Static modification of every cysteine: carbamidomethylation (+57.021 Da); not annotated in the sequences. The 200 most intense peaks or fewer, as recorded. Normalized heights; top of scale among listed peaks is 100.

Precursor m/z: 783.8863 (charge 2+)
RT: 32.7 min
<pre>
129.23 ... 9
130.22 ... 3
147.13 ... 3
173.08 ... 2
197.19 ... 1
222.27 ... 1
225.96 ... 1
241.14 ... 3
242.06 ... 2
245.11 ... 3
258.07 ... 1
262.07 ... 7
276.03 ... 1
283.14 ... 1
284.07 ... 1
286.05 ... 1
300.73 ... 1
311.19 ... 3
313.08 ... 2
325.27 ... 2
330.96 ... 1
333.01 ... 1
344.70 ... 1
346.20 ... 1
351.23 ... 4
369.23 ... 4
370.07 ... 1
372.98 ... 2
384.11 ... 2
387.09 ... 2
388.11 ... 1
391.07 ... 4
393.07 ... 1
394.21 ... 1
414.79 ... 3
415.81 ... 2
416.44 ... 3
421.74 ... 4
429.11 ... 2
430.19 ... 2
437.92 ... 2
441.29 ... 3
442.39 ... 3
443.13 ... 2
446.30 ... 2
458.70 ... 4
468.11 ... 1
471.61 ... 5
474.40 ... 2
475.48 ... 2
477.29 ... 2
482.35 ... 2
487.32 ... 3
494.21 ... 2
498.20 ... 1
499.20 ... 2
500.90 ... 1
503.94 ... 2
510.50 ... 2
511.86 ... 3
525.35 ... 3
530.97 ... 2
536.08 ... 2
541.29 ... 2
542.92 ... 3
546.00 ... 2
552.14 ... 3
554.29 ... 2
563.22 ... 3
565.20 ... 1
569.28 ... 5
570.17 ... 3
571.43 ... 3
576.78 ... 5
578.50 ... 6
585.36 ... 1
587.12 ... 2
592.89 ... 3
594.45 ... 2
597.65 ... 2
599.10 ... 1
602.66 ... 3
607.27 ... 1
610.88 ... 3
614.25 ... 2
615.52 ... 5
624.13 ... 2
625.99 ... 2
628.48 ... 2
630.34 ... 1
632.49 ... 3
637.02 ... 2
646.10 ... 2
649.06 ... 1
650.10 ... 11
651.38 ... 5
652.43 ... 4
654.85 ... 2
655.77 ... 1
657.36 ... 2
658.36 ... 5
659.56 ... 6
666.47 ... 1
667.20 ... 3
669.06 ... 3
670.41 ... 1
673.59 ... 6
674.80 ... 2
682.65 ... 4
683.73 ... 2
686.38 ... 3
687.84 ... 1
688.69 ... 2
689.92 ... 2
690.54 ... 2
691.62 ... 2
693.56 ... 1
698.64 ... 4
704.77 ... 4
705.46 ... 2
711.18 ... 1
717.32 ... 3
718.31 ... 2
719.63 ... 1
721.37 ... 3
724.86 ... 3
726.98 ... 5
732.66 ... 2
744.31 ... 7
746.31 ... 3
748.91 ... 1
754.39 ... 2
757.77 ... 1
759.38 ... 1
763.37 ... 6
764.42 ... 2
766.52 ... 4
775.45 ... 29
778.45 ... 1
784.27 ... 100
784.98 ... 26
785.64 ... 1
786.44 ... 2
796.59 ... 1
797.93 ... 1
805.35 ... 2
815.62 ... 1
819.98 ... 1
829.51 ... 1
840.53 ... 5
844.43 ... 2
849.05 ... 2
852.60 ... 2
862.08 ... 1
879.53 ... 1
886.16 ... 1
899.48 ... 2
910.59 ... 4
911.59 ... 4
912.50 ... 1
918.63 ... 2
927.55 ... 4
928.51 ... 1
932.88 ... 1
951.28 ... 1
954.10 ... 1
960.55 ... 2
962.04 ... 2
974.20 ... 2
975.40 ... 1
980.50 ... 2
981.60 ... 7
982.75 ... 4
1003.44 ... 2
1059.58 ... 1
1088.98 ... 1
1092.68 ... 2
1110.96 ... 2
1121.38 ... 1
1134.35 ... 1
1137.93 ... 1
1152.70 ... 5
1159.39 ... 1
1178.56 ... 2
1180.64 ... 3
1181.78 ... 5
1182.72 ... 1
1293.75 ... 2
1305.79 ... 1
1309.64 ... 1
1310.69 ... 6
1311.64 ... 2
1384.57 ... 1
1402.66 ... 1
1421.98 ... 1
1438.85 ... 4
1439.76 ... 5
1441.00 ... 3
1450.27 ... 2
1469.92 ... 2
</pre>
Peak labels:
147.13 → y1+
262.07 → y2+
391.07 → y3+
650.10 → y6+
763.37 → y7+
910.59 → y8+
981.60 → y9+
1180.64 → y11+
1309.64 → y12+
258.07 → b2+
387.09 → b3+
657.36 → b6+
129.23 → y1-H2O+
245.11 → y2-NH3+
746.31 → y7-NH3+
241.14 → b2-NH3+
369.23 → b3-H2O+
441.29 → b4-NH3+
569.28 → b5-NH3+
786.44 → b7-H2O+
899.48 → b8-H2O+
1402.66 → b13-H2O+
370.07 → b3-H2O+ 13C
764.42 → y7+ 13C
982.75 → y9+ 13C
Call: KEEAQAFLGTTEDK
ID confidence: 99%
Chemical formula: C67H107N17O26
Monoisotopic mass: 1565.7573 Da
Error: +0.5 ppm
Matched intensity: 15%
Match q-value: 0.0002

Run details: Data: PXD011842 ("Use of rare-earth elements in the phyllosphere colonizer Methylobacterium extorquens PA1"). Origin (species): Methylorubrum extorquens PA1. The sample: strain: PA1; material: bacterial cells. Peptides were generated by digestion with trypsin. Acquisition: HCD on Orbitrap Fusion. The fragment scans are low resolution (about ±0.5 m/z).